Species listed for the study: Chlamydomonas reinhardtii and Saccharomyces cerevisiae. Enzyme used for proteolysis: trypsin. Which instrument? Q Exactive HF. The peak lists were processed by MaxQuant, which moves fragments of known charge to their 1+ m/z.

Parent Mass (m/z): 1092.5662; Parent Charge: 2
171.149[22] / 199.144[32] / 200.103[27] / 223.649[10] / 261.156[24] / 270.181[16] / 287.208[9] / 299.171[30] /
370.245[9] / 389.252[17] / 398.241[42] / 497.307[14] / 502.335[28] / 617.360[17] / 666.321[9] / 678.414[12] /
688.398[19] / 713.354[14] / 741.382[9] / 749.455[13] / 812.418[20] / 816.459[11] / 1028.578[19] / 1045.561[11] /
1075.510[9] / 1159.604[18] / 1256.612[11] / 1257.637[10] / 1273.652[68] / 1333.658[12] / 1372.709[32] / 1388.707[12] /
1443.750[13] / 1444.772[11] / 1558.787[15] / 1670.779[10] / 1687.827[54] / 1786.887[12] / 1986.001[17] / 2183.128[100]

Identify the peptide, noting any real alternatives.
VVAQVEDAVNNTQQADLKNK
Posterior probability: 99%

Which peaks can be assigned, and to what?
y_2+ = 261.156, y_3+ = 389.252, y_4+ = 502.335, y_5+ = 617.360, y_6+ = 688.398, y_7+ = 816.459, y_9+ = 1045.561, y_10+ = 1159.604, y_11+ = 1273.652, y_12+ = 1372.709, y_13+ = 1443.750, y_14+ = 1558.787, y_15+ = 1687.827, y_16+ = 1786.887, y_18+ = 1986.001, b_2+ = 199.144, b_3+ = 270.181, b_4+ = 398.241, b_5+ = 497.307, b_7+ = 741.382, b_8+ = 812.418, y_11-NH3+ = 1256.612, y_15-NH3+ = 1670.779, a_2+ = 171.149, a_4+ = 370.245, int. AQ = 200.103, int. VAQ = 299.171